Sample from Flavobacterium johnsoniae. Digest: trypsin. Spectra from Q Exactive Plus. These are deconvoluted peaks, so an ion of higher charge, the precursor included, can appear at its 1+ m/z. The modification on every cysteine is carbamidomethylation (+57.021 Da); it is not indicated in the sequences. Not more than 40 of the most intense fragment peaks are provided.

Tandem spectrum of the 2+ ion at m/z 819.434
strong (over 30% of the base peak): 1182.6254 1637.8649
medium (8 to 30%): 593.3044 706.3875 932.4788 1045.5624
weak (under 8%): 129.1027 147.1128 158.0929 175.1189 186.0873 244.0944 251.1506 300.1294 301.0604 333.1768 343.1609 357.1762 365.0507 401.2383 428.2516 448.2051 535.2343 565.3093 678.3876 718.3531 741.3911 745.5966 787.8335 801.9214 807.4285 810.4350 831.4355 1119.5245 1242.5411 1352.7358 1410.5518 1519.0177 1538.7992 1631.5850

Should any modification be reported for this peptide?
No reportable modification.

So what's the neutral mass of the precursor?
1636.853 Da, from (m/z − 1.00728) × 2.

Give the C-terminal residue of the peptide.
Residue: arginine (R).

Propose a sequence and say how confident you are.
VGEGIHLTLNENSVR 0.99

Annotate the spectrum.
* 129.1027 = a2
* 158.0929 = y1-NH3
* 175.1189 = y1
* 244.0944 = int. NE
* 251.1506 = int. IH
* 343.1609 = b4
* 357.1762 = int. LNE
* 565.3093 = a6
* 593.3044 = b6
* 706.3875 = b7
* 718.3531 = y6
* 741.3911 = y13²⁺
* 807.4285 = b8
* 810.4350 = prec-H2O²⁺
* 831.4355 = y7
* 932.4788 = y8
* 1045.5624 = y9
* 1182.6254 = y10
* 1352.7358 = y12
* 1538.7992 = y14
* 1637.8649 = prec

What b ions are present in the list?
b4, b6, b7 and b8.

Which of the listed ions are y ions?
y1, y6, y7, y8, y9, y10, y12, y13 and y14.

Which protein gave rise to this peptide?
Outer membrane protein OmpA (SAMN05444388_103241, A0A1M5KWV7), residues 100 to 114.

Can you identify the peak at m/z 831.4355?
The ion at m/z 831.4355 is y7, corresponding to the last 7 residues (LNENSVR), charge 1+.